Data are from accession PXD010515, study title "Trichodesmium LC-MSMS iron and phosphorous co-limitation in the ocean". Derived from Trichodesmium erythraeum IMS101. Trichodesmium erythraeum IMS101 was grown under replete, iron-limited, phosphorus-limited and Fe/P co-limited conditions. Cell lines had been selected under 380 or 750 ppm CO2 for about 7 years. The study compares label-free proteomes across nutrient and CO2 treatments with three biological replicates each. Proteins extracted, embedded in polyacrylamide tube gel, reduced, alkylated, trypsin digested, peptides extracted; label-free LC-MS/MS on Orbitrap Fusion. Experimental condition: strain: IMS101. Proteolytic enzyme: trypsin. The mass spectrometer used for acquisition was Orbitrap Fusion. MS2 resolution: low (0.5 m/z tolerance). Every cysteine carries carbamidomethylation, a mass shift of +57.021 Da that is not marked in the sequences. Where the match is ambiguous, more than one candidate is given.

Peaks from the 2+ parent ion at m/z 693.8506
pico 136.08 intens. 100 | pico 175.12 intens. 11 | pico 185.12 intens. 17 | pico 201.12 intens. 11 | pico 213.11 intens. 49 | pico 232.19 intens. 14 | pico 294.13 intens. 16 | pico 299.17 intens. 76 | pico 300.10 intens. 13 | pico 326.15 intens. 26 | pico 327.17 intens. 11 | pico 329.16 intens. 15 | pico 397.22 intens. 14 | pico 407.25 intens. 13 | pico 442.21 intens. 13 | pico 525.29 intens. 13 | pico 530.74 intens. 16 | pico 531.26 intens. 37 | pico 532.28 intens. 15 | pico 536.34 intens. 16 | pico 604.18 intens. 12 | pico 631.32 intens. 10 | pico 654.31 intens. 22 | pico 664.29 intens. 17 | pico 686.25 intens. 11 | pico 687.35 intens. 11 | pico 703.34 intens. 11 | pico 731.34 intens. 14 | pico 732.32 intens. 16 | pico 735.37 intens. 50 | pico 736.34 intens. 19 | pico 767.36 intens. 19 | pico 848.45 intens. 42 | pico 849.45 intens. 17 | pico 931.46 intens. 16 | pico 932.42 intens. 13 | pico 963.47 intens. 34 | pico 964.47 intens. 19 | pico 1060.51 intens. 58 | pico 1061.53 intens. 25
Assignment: YYPDIAQELFK
Conf.: 99%
Modifications: none; Monoisotopic mass: 1385.6867 Da; Bond coverage: 8 of 10; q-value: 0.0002; Neutral mass: 1385.687 Da
Labelled peaks: {"y2+": 294.13, "a2+": 299.17, "y3+": 407.25, "y9++": 531.26, "y4+": 536.34, "y5+": 664.29, "y6+": 735.37, "y6+ isotope": 736.34, "y7+": 848.45, "y7+ isotope": 849.45, "y8+": 963.47, "y8+ isotope": 964.47, "y9+": 1060.51, "y9+ isotope": 1061.53}